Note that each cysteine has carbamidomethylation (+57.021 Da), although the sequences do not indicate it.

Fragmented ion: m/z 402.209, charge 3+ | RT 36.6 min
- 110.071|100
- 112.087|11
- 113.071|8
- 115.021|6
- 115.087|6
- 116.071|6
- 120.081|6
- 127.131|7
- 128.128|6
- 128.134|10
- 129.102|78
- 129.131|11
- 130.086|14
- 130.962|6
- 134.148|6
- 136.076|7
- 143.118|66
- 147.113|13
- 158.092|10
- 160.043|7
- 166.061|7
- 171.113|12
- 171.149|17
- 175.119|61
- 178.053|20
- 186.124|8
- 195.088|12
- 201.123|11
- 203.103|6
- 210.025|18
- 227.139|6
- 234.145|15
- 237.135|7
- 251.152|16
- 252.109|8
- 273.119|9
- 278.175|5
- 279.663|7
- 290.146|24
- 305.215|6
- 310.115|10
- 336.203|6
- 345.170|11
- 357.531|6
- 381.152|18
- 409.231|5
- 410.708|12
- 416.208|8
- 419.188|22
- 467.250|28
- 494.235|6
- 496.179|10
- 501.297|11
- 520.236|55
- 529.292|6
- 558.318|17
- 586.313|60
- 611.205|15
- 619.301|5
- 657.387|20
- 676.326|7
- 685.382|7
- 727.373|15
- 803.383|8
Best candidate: GMRALGVTEDR 99%
Share of listed intensity explained: 34%
What each peak is:
- 175.119: y1
- 290.146: y2
- 419.188: y3
- 520.236: y4
- 619.301: y5
- 676.326: y6
- 345.170: b3
- 416.208: b4
- 529.292: b5
- 586.313: b6
- 685.382: b7
- 158.092: y1-NH3
- 273.119: y2-NH3
- 252.109: y4-NH3^2+
- 501.297: a5
- 558.318: a6
- 657.387: a7
- 112.087: immonium R-NH3

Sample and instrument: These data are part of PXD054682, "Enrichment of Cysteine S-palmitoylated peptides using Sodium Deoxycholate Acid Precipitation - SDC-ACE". Species in the dataset: Acyrthosiphon pisum and Mus musculus. Proteins were proteolysed with trypsin. The experiment used HCD for fragmentation.